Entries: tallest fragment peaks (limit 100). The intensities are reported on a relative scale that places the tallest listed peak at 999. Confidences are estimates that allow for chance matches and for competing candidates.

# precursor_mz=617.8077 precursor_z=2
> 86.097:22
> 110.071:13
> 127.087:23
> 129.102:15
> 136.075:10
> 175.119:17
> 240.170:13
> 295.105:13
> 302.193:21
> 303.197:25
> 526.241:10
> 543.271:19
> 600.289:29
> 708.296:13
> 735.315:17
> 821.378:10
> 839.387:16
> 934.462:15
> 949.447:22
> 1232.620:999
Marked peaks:
y1 +R: 175.119
y5: 708.296
y6 +L: 821.378
y7 +L: 934.462
immonium L/I: 86.097
Potential peptides:
1. EK[+43.0058]LLQM[+15.9949]EER (30%)
2. [+43.0058]-EKLLQM[+15.9949]EER (10%)
3. another sequence or form (60%)
Localization is not certain.
Precursor neutral mass: 1233.601 Da

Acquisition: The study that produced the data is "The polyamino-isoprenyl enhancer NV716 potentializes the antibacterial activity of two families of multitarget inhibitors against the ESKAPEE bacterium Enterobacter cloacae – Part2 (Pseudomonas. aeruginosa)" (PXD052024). Taxonomy: Pseudomonas aeruginosa BWHPSA046. Sample conditions: strain: PAO1; material: total cell lysate; extract: streptavidin enrichment of desthiobiotin-clicked proteins. Enzyme used for proteolysis: trypsin. The mass spectrometer was Q Exactive Plus. Charge deconvolution was applied to those fragments whose charge was readable.